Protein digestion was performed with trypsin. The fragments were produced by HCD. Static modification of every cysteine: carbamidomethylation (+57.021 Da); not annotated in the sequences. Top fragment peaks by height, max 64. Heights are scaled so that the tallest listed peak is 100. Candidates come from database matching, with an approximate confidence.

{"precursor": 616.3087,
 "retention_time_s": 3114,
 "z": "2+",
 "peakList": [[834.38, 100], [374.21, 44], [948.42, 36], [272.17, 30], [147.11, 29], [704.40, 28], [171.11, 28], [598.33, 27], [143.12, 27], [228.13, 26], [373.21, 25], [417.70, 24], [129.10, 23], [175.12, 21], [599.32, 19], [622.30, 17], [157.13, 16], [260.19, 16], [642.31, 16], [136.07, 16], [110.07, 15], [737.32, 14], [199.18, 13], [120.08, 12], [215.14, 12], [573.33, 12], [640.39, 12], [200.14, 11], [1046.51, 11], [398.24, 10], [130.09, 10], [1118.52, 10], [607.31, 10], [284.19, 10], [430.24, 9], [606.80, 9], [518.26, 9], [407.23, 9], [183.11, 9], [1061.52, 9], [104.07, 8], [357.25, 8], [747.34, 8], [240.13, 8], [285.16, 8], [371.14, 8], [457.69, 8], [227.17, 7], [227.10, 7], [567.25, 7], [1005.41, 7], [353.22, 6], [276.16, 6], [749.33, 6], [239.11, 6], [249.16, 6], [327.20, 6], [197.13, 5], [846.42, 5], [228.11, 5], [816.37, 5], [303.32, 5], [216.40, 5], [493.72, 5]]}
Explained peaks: y1 (147.11) | y2 (276.16) | y6 (622.30) | y7 (737.32) | y8 (834.38) | y8^2 (417.70) | y9 (948.42) | y10 (1061.52) | y11 (1118.52) | b2 (171.11) | b3 (284.19) | b4 (398.24) | y1-H2O (129.10) | y1-NH3 (130.09) | y8-H2O (816.37) | a2 (143.12) | precursor-H2O^2 (607.31) | GLN internal (285.16)
Rank 1: LGLNPDSGTTEK 99%
Molecular formula: C51H86N14O21
Calculated mass: 1230.6092 Da
Share of listed intensity explained: 40%
Bonds covered: 8 of 11
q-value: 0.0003
Observed mass: 1230.603 Da
Stretches of unproven order: S7-T10